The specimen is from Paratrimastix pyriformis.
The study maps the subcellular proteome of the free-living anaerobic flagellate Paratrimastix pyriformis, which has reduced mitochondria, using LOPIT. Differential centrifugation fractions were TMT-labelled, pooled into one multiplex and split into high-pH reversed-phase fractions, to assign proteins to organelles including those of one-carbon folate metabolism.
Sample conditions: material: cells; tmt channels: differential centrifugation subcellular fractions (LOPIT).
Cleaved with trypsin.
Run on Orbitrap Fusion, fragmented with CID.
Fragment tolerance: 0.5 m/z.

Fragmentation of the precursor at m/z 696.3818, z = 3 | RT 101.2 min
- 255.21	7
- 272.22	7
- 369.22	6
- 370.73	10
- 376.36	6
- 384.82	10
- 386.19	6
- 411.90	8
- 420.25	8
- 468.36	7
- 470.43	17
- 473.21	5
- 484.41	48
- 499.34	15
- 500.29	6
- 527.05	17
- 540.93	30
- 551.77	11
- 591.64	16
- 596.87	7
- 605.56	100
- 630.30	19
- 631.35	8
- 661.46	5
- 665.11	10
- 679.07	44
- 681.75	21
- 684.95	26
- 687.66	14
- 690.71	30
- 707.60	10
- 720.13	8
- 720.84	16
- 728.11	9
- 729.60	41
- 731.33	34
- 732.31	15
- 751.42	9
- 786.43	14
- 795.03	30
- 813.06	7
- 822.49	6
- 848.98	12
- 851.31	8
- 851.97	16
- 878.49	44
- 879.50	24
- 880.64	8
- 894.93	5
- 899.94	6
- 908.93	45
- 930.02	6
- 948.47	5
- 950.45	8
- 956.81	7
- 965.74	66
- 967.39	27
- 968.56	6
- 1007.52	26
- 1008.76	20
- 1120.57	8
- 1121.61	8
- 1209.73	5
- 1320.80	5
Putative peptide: (+229.16)-VRPGEAQLEFTMLNPR (firm)
Modifications: a TMT 6/10/11-plex tag on the N-terminus; Elemental formula: C89[13C]4H152N25[15N]O26S; Cleavages seen: 10 of 15; Organism: Paratrimastix pyriformis; Residues whose order the peaks leave open: V1-E5, P15-R16
Interpreted peaks:
- 255.21	7 y2-NH3
- 272.22	7 y2
- 369.22	6 y3-NH3
- 370.73	10 unassigned
- 376.36	6 unassigned
- 384.82	10 b5++
- 386.19	6 y3
- 411.90	8 unassigned
- 420.25	8 b6++
- 468.36	7 b2-NH3
- 470.43	17 unassigned
- 473.21	5 unassigned
- 484.41	48 b7++
- 499.34	15 y4
- 500.29	6 y4 isotope
- 527.05	17 unassigned
- 540.93	30 b8++
- 551.77	11 y9-H2O++
- 591.64	16 unassigned
- 596.87	7 unassigned
- 605.56	100 b9++
- 630.30	19 y5
- 631.35	8 y5 isotope
- 661.46	5 unassigned
- 665.11	10 unassigned
- 679.07	44 b10++
- 681.75	21 unassigned
- 684.95	26 unassigned
- 687.66	14 unassigned
- 690.71	30 precursor-H2O+++
- 707.60	10 unassigned
- 720.13	8 unassigned
- 720.84	16 b11-NH3++ or b11-H2O++
- 728.11	9 unassigned
- 729.60	41 b11++
- 731.33	34 y6
- 732.31	15 y6 isotope
- 751.42	9 b5-NH3
- 786.43	14 unassigned
- 795.03	30 b12++
- 813.06	7 unassigned
- 822.49	6 b6-NH3
- 848.98	12 unassigned
- 851.31	8 b13++
- 851.97	16 unassigned
- 878.49	44 y7
- 879.50	24 y7 isotope
- 880.64	8 unassigned
- 894.93	5 unassigned
- 899.94	6 unassigned
- 908.93	45 b14++
- 930.02	6 unassigned
- 948.47	5 unassigned
- 950.45	8 b7-NH3
- 956.81	7 unassigned
- 965.74	66 unassigned
- 967.39	27 unassigned
- 968.56	6 unassigned
- 1007.52	26 y8
- 1008.76	20 unassigned
- 1120.57	8 y9
- 1121.61	8 unassigned
- 1209.73	5 b9
- 1320.80	5 unassigned